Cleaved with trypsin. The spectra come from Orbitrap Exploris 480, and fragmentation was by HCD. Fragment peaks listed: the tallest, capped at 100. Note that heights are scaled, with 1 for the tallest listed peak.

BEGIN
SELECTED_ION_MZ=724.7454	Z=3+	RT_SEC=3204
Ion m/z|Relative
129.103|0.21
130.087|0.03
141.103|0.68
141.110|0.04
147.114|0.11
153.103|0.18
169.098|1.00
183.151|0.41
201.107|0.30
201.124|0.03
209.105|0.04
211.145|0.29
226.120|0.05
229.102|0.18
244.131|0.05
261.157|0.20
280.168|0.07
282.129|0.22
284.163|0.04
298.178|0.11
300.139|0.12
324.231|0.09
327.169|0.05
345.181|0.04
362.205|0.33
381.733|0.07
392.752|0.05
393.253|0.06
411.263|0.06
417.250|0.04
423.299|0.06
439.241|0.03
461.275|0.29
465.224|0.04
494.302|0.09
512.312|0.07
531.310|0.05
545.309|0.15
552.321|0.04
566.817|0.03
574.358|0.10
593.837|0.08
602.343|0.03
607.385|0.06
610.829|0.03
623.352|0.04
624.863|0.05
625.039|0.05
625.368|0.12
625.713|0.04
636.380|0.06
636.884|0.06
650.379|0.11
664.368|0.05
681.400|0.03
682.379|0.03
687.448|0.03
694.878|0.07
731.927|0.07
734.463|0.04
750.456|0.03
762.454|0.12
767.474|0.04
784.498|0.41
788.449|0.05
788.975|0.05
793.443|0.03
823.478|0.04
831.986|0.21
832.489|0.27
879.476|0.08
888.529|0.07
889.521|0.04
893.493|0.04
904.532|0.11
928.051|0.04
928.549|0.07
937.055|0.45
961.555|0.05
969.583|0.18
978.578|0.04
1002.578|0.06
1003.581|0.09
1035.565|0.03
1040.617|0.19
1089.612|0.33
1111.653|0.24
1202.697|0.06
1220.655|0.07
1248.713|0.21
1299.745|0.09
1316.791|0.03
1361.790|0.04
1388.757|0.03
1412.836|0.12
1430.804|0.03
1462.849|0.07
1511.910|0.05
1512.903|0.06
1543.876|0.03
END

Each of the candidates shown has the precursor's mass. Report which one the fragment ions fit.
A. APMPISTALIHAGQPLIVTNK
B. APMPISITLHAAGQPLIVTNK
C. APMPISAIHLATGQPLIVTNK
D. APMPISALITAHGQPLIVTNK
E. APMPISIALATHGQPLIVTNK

Chosen: B (APMPISITLHAAGQPLIVTNK).

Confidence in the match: 99%
Peak identities:
- b2, 169.098
- a2, 141.103
- y18++, 937.055
- y7, 784.498
- internal-PI-CO, 183.151
- y3, 362.205
- internal-PM-CO, 201.107
- internal-PI, 211.145
- y4, 461.275
- y16++ isotope, 832.489
- y11, 1111.653
- b3-H2O, 282.129
- y16++, 831.986
- y1-H2O, 129.103
- y12, 1248.713
- y2, 261.157
- y10, 1040.617
- internal-PM, 229.102
- y9, 969.583
- b3, 300.139
- internal-PIS, 298.178
- y1, 147.114
- y5, 574.358
- internal-PLI, 324.231
- y17++, 888.529
- b14++, 694.878
- y18-NH3++, 928.549
- y14, 1462.849
- internal-PIS-H2O, 280.168
- y14++, 731.927
- internal-PISIT, 512.312
- internal-PLIV, 423.299
- y19++, 1002.578
- internal-PISI, 411.263
- y7++, 392.752
- y2-NH3, 244.131
- y12++, 624.863
- y18+++, 625.039
- internal-QP, 226.120
- y7-NH3, 767.474
- y13, 1361.790
- y3-NH3, 345.181
- y16-NH3++, 823.478
- internal-HA, 209.105
- y18-H2O++, 928.051
- internal-IS, 201.124
- y1-NH3, 130.087
- b11++, 566.817
- y6, 687.448
- b14, 1388.757
- internal-PMPI, 439.241
- y13++, 681.400